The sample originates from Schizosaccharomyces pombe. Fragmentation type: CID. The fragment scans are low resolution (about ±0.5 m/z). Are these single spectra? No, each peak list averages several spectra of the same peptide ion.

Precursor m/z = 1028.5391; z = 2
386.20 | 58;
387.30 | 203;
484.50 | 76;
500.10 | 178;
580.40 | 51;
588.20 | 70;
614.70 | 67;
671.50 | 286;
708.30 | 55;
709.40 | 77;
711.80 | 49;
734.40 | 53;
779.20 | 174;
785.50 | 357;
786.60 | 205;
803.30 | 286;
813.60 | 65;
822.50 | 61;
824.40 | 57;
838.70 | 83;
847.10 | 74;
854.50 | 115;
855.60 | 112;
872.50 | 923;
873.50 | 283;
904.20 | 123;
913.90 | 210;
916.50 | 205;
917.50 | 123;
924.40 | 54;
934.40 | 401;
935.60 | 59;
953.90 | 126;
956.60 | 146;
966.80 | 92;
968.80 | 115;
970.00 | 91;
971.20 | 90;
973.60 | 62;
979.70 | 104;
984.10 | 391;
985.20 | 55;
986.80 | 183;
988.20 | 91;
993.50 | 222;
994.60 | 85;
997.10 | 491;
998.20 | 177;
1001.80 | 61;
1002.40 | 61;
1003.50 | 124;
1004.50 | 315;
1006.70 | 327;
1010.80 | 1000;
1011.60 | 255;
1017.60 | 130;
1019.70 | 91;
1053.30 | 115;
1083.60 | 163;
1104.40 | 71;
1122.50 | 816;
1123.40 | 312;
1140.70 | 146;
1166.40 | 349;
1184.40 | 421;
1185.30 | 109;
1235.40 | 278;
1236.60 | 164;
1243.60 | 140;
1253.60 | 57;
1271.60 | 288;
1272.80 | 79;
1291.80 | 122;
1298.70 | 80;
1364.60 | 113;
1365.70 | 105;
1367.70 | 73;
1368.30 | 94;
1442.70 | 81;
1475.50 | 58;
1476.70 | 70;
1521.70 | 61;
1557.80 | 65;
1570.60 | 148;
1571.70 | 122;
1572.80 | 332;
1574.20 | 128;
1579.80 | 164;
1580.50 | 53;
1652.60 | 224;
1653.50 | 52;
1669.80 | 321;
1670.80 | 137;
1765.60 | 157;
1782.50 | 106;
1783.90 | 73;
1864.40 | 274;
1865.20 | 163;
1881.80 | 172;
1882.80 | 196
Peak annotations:
| m/z | ion |
|---|---|
| 387.30 | y3+ |
| 500.10 | y4+ |
| 671.50 | y6+ |
| 785.50 | y7+ |
| 872.50 | y8+ |
| 1122.50 | y10+ |
| 1364.60 | y12+ |
| 1579.80 | y14+ |
| 847.10 | y15++ |
| 934.40 | b8+ |
| 1184.40 | b10+ |
| 1271.60 | b11+ |
| 1442.70 | b13+ |
| 1669.80 | b15+ |
| 1881.80 | b17+ |
| 854.50 | y8-H2O+ |
| 1017.60 | y9-H2O+ |
| 803.30 | b7-H2O+ |
| 916.50 | b8-H2O+ |
| 1003.50 | b9-H2O+ |
| 1004.50 | b9-NH3+ |
| 1253.60 | b11-H2O+ |
| 1367.70 | b12-H2O+ |
| 1019.70 | precursor-H2O++ |
| 786.60 | y7+ M+1 |
| 873.50 | y8+ M+1 |
| 935.60 | b8+ M+1 |
| 1123.40 | y10+ M+1 |
| 1185.30 | b10+ M+1 |
| 1365.70 | y12+ M+1 |
| 1670.80 | b15+ M+1 |
| 1882.80 | b17+ M+1 |
Peptide matches:
* SYLLSQEISYSNGNLLVR [firm]
Molecular formula: C91H146N24O30
Theoretical neutral mass: 2055.0637 Da
Bond coverage: 11 of 17
Residues whose order the peaks leave open: S1-L3, S5-Q6, E7-I8, S9-Y10, L16-V17